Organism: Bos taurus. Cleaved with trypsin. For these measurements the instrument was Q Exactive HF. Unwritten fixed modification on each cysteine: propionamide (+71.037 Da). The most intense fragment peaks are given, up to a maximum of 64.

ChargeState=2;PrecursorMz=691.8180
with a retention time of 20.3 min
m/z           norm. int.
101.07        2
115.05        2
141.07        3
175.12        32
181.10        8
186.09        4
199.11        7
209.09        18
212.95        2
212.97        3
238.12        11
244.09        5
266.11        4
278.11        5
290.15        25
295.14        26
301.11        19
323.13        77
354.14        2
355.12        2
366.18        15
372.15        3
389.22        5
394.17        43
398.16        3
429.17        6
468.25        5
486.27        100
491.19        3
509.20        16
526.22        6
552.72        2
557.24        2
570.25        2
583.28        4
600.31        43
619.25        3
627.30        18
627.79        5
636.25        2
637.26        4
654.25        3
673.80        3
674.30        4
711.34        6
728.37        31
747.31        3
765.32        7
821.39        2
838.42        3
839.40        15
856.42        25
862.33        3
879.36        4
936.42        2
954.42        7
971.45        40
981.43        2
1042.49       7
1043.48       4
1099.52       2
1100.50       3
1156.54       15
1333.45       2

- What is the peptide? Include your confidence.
    EPGGADQQNPVDR: 0.99

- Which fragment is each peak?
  {"y4": 486.27, "b4-18": 323.13, "y5": 600.31, "b5-18": 394.17, "y8": 971.45, "y1": 175.12, "y6": 728.37, "y2": 290.15, "y7": 856.42, "int(GGAD)": 301.11, "y12^2": 627.30, "b2-18": 209.09, "b6-18": 509.20, "y11": 1156.54, "y7-17": 839.40, "a2": 199.11, "b8-18": 765.32, "y8-17": 954.42, "y9": 1042.49, "y6-17": 711.34, "int(PGGADQ)": 526.22, "int(DQ)": 244.09, "y3": 389.22, "y4-18": 468.25, "b3-18": 266.11, "int(GGA)": 186.09, "y5-17": 583.28, "b7-18": 637.26, "b9-18": 879.36, "y7-18": 838.42, "y11-17^2": 570.25, "y10": 1099.52, "int(GG)": 115.05, "immonium Q": 101.07}

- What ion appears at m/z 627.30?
  Ion y12^2 is the peak at m/z 627.30: the last 12 residues (PGGADQQNPVDR), charge 2+.

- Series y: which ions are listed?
  y1, y2, y3, y4, y5, y6, y7, y8, y9, y10, y11 and y12.

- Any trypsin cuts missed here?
  No missed sites.